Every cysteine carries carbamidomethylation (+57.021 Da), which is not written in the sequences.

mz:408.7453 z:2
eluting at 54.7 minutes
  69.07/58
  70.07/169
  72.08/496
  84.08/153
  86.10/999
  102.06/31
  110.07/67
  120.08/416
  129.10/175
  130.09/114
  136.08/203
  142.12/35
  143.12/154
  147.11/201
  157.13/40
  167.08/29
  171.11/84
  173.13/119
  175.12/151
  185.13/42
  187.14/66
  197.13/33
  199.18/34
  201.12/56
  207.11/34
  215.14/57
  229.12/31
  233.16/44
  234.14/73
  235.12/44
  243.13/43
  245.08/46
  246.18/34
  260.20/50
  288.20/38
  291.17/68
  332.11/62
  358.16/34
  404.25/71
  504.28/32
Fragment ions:
ion	m/z
imm. V	72.08
imm. K-17	84.08
imm. L/I	86.10
imm. E	102.06
y1-18	129.10
y1-17	130.09
a2	143.12
y1	147.11
AL-28 internal	157.13
b2	171.11
AL internal	185.13
LE-28 internal	215.14
y2	234.14
LE internal	243.13
y3	291.17
y4	404.25
Candidate: VALELGSK (confidence 0.99)
Modified residues: none
Matched intensity: 60%
Observed mass: 815.476 Da

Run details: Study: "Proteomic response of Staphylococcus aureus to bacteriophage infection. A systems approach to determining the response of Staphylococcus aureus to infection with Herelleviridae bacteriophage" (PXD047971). Origin (species): Staphylococcus aureus. Recorded for this sample: strain: SA191REV (sequence type 239); material: cells; medium: LB. Digestion protease: trypsin. Acquired on Q Exactive HF.